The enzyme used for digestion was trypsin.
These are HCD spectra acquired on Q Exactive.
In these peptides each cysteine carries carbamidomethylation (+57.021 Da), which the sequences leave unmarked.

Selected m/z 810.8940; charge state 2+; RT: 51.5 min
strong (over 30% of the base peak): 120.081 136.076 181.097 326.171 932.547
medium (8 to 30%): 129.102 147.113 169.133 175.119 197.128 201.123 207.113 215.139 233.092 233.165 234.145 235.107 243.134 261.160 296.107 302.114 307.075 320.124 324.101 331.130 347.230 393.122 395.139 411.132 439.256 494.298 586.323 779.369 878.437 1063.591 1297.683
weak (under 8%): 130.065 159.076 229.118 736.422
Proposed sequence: YCSFMPVEIFLSK [99%]
PTMs: only the fixed ones | Formula: C76H113N15O20S2 | Mass error: +0.4 ppm | Cleavages seen: 9 of 12 | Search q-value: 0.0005 | Order taken from the database: Y1-C2, P6-V7, E8-I9
Assigned peaks: imm F (120.081) | y1-H2O (129.102) | imm Y (136.076) | y1 (147.113) | internal PV-CO (169.133) | internal PV (197.128) | internal LS (201.123) | internal SF-CO (207.113) | internal EI-CO (215.139) | internal VE (229.118) | internal IF-CO (233.165) | y2 (234.145) | internal SF (235.107) | internal EI (243.134) | internal IF (261.160) | a2 (296.107) | b2 (324.101) | internal PVE (326.171) | y3 (347.230) | b3-H2O (393.122) | internal CSF (395.139) | b3 (411.132) | internal PVEI (439.256) | y4 (494.298) | internal PVEIF (586.323) | y6 (736.422) | y8 (932.547) | y9 (1063.591) | y11 (1297.683)